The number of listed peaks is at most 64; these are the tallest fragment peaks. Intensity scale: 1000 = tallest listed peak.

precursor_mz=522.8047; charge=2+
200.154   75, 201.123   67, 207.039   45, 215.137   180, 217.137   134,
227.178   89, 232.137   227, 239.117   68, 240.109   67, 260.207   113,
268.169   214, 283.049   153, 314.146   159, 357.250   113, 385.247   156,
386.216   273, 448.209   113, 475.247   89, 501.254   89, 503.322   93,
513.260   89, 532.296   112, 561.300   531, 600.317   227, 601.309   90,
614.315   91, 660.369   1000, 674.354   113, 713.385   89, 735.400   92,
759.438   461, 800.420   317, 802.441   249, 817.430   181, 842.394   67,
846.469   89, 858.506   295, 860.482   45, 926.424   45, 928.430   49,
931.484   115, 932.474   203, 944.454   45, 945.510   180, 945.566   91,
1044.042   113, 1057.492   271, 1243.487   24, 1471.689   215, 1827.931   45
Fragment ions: y6 660.369; y5 561.300; y7 759.438; y8 858.506; b3-H2O 268.169; b4 385.247; a4 357.250
Candidate: VSVVVITDGR
Reliability: very strong, 99%
Competing matches: none close
Mods: none
Formula: C45H81N13O15
Error: -2.5 ppm
Share of listed intensity explained: 34%
Bond coverage: 4 of 9
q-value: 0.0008

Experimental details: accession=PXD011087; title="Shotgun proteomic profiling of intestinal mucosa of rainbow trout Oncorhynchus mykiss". organism=Oncorhynchus mykiss. Peptides were generated by digestion with trypsin. The instrument used was TripleTOF 5600.